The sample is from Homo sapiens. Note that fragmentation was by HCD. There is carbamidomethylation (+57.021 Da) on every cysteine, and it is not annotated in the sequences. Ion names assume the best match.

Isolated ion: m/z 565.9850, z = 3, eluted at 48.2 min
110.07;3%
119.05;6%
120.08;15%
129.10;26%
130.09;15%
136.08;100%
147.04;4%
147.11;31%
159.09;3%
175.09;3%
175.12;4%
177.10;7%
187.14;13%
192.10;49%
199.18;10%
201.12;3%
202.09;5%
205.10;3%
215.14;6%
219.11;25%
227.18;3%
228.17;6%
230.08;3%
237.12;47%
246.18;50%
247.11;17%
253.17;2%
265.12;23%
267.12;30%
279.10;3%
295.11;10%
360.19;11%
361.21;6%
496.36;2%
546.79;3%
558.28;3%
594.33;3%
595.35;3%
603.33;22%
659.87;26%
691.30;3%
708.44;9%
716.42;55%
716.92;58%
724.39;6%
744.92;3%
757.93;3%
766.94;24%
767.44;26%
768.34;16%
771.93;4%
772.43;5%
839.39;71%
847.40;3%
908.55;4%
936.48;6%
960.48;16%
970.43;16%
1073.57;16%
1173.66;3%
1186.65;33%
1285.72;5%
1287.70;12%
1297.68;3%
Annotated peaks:
147.11	y1
246.18	y2
361.21	y3
724.39	y6
936.48	y8
546.79	y9++
603.33	y10++
659.87	y11++
716.42	y12++
766.94	y13++
265.12	b2
129.10	y1-H2O
130.09	y1-NH3
228.17	y2-H2O
594.33	y10-H2O++
247.11	b2-H2O
360.19	b3-H2O
237.12	a2
187.14	int TL-CO
199.18	int LI-CO
201.12	int LS
215.14	int TL
227.18	int LI
279.10	int YD
496.36	int LILR
691.30	int PDLSYD
136.08	imm(Y)
716.92	y12++ M+1
767.44	y13++ M+1
Ranked matches: {"YTLILRPDLSYDVK": "confident"}
Mods: none; Monoisotopic mass: 1694.9243 Da; Error: +5.2 ppm; Bonds covered: 10 of 13; Protein: Calreticulin-3 (CALR3, Q96L12); Position in protein: 172-185; Taxon: Homo sapiens; Measured neutral mass: 1694.933 Da; Residues the ladder does not order: P7-D8, L9-Y11